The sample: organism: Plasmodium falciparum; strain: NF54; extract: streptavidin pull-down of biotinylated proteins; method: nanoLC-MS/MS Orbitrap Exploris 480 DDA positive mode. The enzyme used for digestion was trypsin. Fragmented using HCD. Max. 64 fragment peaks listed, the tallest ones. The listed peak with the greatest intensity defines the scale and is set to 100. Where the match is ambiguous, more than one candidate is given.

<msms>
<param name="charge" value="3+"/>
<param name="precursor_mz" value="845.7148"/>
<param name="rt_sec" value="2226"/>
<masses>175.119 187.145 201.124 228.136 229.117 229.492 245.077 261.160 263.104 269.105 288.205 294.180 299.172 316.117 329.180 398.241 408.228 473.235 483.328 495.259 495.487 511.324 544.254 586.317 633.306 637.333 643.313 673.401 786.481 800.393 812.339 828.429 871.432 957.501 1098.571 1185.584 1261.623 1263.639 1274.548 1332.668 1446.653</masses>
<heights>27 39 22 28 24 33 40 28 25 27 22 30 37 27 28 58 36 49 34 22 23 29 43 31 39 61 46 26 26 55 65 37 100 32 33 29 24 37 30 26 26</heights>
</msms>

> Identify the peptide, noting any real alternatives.
  MHNSDNLFDEAYNLAYTQNFK 99%

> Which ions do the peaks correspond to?
269.11 → b2
294.18 → y2
299.17 → internal NLA
316.12 → internal DEA
408.23 → y3
637.33 → y5
800.39 → y6
812.34 → b7
871.43 → y7
1098.57 → y9
1261.62 → y10
1332.67 → y11

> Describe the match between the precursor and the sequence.
The m/z calculates to 845.7130, so the error is +2.1 ppm.

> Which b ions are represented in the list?
b2 and b7.

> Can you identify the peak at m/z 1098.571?
At m/z 1098.571 the ion is y9, which denotes the last 9 residues (NLAYTQNFK), charge 1+.